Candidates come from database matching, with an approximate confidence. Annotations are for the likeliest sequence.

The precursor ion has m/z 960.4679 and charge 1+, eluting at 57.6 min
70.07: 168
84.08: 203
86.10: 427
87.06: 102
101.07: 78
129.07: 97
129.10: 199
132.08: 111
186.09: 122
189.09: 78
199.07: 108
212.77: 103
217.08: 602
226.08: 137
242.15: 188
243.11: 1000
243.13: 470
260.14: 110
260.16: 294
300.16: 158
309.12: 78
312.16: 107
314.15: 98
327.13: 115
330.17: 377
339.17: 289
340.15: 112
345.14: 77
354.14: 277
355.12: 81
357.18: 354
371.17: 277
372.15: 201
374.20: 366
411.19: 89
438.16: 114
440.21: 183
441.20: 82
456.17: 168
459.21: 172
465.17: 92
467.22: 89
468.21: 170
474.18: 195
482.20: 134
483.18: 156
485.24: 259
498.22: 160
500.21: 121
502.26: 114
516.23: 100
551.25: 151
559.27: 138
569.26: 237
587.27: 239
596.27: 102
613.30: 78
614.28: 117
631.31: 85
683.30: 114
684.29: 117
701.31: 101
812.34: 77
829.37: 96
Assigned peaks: y2 (260.16), y3 (374.20), y5 (502.26), y6 (631.31), b2 (217.08), b3 (330.17), b4 (459.21), b5 (516.23), b6 (587.27), b7 (701.31), b8 (829.37), y2-H2O (242.15), y5-NH3 (485.24), y6-H2O (613.30), y6-NH3 (614.28), b4-H2O (441.20), b5-H2O (498.22), b6-H2O (569.26), b7-H2O (683.30), b7-NH3 (684.29), b8-NH3 (812.34), a2 (189.09), a6 (559.27), internal GAN (243.11), internal IEG (300.16), internal ANQ (314.15), internal GANQ (371.17), internal EGAN (372.15), immonium L/I (86.10), immonium N (87.06), immonium Q (101.07)
Peptide call: SEIEGANQL (confidence 99%)
Molecular formula: C39H65N11O17 | Theoretical neutral mass: 959.4560 Da | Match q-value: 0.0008 | Source protein: Magnesium-dependent phosphatase 1 (MDP1, Q86V88) | Location: 72-80 | Protein's organism: Homo sapiens | Measured neutral mass: 959.461 Da | Order taken from the database: S1-E2

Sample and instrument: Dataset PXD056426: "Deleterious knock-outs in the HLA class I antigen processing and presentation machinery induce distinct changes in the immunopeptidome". The analysed material came from Homo sapiens. Experimental condition: strain: HAP1; material: cultured cells; extract: HLA class I immunopeptides (W6/32 immunoprecipitation). The workflow contained no protease digestion step. MS2 spectra: HCD, acquired on Q Exactive HF.